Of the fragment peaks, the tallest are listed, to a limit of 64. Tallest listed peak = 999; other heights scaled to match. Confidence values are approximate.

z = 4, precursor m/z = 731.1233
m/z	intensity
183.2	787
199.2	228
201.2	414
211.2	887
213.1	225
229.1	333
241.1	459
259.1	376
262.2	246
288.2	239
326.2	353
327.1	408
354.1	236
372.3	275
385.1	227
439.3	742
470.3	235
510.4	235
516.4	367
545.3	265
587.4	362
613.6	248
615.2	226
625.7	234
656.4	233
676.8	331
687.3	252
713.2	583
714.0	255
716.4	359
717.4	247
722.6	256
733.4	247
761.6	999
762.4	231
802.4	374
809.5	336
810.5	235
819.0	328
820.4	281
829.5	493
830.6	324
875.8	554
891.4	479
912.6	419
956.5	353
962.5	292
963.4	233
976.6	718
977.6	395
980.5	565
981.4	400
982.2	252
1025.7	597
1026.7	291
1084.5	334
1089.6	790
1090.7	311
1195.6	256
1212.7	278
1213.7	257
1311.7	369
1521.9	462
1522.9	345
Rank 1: AKGEDTMSAAPLLDPIVQQFGQFSKDK (confident, 99%)
Mods: none
Formula: C129H205N33O42S
Theoretical neutral mass: 2920.4641 Da
Error: +0.0 ppm
Matched intensity: 35%
From protein: Death-inducer obliterator 1 (Dido1, Q8C9B9)
Protein positions: 1343-1369
Assigned peaks: a3 (229.1) | y2 (262.2) | y3-H2O (372.3) | y11++ (656.4) | y12++ (713.2) | b7 (733.4) | y13++ (761.6) | y7 (809.5) | y14++ (819.0) | b8 (820.4) | y15++ (875.8) | b9 (891.4) | y8 (956.5) | b10 (962.5) | y17++ (980.5) | y9 (1084.5) | y10-NH3 (1195.6) | y10 (1212.7) | y10 M+1 (1213.7) | y11 (1311.7) | y13 (1521.9) | y13 M+1 (1522.9)

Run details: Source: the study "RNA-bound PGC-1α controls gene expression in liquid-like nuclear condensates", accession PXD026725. Organism: Mus musculus. The proteins underwent trypsin digestion. Low-resolution MS/MS; allow 0.5 m/z on fragment masses.